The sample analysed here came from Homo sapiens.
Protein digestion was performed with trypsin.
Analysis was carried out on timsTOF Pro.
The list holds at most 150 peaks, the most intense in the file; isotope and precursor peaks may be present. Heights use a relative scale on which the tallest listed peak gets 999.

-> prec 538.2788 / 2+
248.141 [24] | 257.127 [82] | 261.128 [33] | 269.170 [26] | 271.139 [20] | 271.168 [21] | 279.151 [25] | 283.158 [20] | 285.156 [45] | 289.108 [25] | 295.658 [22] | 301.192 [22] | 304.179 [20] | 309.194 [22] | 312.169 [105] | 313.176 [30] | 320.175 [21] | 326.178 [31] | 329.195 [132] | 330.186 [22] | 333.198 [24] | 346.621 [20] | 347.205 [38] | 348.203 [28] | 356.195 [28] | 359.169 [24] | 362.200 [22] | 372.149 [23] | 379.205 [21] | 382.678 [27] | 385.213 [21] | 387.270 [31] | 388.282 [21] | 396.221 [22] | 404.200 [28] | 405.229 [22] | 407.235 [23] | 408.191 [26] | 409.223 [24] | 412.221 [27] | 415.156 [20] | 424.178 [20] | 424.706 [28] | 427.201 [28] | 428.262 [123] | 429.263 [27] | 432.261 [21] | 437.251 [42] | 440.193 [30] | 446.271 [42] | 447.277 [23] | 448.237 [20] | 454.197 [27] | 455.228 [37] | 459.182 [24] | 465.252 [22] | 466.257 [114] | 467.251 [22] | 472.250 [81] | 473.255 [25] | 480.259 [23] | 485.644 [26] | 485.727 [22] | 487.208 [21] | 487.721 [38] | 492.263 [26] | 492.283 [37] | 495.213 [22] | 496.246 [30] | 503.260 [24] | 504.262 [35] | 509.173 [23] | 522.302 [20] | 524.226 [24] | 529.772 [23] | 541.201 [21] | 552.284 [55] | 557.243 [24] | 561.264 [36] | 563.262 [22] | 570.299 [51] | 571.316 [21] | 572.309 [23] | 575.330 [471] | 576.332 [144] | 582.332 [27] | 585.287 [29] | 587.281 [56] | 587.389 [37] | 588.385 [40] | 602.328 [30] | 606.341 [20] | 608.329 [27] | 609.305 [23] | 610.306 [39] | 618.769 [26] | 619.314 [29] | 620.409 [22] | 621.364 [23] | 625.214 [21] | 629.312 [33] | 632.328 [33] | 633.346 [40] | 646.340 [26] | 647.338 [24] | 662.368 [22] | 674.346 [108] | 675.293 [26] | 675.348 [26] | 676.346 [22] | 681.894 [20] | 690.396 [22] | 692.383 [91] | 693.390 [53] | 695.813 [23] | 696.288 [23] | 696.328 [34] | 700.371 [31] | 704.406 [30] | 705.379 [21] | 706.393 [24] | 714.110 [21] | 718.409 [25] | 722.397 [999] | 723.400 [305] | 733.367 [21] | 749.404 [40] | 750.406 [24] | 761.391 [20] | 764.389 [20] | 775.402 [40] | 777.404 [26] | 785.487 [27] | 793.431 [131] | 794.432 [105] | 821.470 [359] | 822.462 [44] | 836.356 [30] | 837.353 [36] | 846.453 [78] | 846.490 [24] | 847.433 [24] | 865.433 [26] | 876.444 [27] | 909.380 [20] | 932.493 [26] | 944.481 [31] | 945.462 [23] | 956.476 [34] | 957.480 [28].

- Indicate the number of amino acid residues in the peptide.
  10 residues long.

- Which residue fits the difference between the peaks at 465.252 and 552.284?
  The difference is 87.032, which corresponds to serine (S), residue mass 87.032.

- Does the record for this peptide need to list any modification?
  No, none to report.

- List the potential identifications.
  DIVHSGLAYT
Estimated probability: 95%

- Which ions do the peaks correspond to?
  465.252 b4, 467.251 y4, 529.772 precursor-NH3^2+, 552.284 b5, 609.305 b6, 722.397 b7, 723.400 b7 isotope, 775.402 b8-H2O, 793.431 b8, 794.432 b8 isotope, 847.433 y8, 956.476 b9, 957.480 b9 isotope

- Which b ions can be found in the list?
  b4, b5, b6, b7, b8 and b9.